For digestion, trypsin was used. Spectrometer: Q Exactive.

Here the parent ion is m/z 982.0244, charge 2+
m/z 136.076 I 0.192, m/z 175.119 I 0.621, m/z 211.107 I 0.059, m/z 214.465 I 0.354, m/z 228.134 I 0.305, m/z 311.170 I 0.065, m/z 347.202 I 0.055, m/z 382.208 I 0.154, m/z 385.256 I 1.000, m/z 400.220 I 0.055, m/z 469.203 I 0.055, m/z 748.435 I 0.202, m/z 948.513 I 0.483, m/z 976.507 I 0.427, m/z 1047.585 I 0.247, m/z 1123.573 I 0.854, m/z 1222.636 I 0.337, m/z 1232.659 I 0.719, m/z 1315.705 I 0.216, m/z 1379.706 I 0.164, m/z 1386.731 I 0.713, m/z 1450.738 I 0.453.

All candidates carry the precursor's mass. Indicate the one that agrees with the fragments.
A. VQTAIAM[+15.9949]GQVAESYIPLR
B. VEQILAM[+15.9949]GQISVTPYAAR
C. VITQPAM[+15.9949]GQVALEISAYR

The peptide is VQTAIAM[+15.9949]GQVAESYIPLR (A).

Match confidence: secure, 99%
What each peak is: 385.256 -> y3 | 1232.659 -> y11 | 1386.731 -> y13-CH4SO | 175.119 -> y1 | 948.513 -> y8 | 1450.738 -> y13 | 228.134 -> b2 | 1047.585 -> y9 | 1315.705 -> y12-CH4SO | 748.435 -> y6 | 136.076 -> imm(Y) | 1379.706 -> y12 | 382.208 -> b4-H2O | 311.170 -> b3-H2O | 211.107 -> b2-NH3 | 400.220 -> b4